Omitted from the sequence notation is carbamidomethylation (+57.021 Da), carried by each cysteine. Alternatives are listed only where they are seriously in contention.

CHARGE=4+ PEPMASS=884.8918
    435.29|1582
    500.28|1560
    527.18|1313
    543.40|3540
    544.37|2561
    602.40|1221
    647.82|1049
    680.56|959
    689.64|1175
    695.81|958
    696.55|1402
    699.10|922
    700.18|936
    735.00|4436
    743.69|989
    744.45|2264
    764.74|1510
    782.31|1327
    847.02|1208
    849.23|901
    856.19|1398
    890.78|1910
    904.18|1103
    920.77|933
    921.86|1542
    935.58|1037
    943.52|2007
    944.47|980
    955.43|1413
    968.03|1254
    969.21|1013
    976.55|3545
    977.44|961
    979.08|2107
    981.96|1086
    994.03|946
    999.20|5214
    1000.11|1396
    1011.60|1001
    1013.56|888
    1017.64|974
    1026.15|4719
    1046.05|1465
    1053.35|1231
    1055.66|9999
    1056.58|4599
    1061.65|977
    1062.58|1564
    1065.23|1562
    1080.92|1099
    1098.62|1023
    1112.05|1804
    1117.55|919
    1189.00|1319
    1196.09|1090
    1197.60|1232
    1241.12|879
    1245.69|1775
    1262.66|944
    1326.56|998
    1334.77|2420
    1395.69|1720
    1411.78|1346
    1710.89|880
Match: (-17.03)-QCRPNGMWDGETAVCDNGAGHCPNPGISLGAVR - 99%
Molecular formula: C144H222N48O49S4
Error: +4.0 ppm
Bonds covered: 12 of 32
Organism: Homo sapiens
Neutral mass: 3535.538 Da
Residues the ladder does not order: Q1-M7, D9-E11, C15-N17, G18-G20, H21-N24, P25-G26, S28-L29, G30-R33
Ion assignments: y6+ = 602.40; y9++ = 435.29; y13++ = 689.64; y16++ = 782.31; y19++ = 976.55; y20++ = 1026.15; y21++ = 1061.65; y22++ = 1112.05; y25++ = 1262.66; y26+++ = 904.18; b8+ = 1013.56; b24++ = 1334.77; b26++ = 1411.78; b29+++ = 1046.05; y11-H2O+ = 1062.58; b16-H2O++ = 921.86; b17-H2O++ or b27+++ = 979.08

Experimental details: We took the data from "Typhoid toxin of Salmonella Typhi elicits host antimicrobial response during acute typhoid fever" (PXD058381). Species sampled: Homo sapiens. Recorded for this sample: material: blood plasma, immunodepleted of 14 abundant proteins. Protease used: trypsin. MS2 spectra: CID, acquired on LTQ Orbitrap Elite. Low-resolution MS/MS; allow 0.5 m/z on fragment masses.